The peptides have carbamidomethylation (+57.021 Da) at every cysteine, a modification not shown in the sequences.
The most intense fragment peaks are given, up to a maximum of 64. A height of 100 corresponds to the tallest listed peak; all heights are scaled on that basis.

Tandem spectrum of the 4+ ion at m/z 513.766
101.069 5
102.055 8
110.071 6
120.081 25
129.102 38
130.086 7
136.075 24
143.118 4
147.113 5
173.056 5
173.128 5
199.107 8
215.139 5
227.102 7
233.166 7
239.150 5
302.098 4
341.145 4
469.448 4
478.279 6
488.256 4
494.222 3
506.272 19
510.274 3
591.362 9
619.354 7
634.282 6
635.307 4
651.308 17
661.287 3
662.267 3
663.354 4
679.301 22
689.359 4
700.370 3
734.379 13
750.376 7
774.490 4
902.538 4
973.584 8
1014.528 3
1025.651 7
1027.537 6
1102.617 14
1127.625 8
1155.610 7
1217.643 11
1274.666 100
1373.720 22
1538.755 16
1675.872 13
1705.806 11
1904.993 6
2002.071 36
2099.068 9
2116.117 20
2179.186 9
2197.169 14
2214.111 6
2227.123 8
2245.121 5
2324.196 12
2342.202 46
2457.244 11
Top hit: GQKDSYVGDEAQSKRGILT
P(correct): 90%
Modifications: none | Cleavages seen: 6 of 18 | Observed mass: 2051.035 Da
Assignments: Q immonium (101.07); y1-H2O+ (102.06); Y immonium (136.08); y2-H2O+ (215.14); GDE internal (302.10); KDSY internal (494.22); a6+ (651.31); b6-H2O+ (661.29); b6+ (679.30); y8+ (902.54); y9+ (973.58); y10+ (1102.62); y11+ (1217.64); y12+ (1274.67)

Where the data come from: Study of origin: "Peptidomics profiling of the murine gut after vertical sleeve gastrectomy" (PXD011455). The sample was prepared from Mus musculus. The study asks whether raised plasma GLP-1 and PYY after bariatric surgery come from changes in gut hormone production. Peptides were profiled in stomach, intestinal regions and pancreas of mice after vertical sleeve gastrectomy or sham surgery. The sample: extract: 80% acetonitrile supernatant, HLB solid phase extraction, reduced and alkylated peptides. No protease was used to prepare these peptides. Measured on Q Exactive.